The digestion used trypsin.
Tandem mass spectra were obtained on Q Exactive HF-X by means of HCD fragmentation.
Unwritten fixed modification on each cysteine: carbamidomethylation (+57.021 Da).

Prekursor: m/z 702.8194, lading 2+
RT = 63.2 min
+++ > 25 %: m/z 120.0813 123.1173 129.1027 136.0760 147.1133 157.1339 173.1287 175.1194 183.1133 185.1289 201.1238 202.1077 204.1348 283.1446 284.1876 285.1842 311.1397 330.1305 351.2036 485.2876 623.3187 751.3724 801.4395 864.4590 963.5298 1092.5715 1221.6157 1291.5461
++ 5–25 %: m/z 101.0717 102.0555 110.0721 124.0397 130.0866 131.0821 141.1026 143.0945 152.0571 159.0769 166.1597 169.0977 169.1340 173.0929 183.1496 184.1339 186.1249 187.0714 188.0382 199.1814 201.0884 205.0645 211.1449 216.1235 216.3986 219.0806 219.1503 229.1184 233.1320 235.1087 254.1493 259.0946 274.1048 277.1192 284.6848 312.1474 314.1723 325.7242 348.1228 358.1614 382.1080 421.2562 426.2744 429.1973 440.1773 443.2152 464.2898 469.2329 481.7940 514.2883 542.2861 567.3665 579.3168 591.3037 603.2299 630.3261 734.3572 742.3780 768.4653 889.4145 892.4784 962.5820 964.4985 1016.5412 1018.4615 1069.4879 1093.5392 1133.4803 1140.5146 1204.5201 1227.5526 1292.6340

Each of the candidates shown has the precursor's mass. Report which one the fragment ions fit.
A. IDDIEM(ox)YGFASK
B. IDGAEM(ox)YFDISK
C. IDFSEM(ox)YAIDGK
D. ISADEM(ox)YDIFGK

Result: D, ISADEM(ox)YDIFGK.

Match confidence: almost certain
Fragment ions:
* 102.0555 = imm. E
* 120.0813 = imm. F
* 129.1027 = y1-H2O
* 130.0866 = y1-NH3
* 136.0760 = imm. Y
* 147.1133 = y1
* 173.1287 = a2
* 183.1133 = b2-H2O
* 186.1249 = y2-H2O
* 201.1238 = b2
* 204.1348 = y2
* 254.1493 = b3-H2O
* 274.1048 = internal-SAD
* 351.2036 = y3
* 464.2898 = y4
* 579.3168 = y5
* 742.3780 = y6
* 889.4145 = y7
* 1018.4615 = y8
* 1069.4879 = y9-CH4SO
* 1133.4803 = y9
* 1204.5201 = y10
* 1227.5526 = y11-CH4SO
* 1291.5461 = y11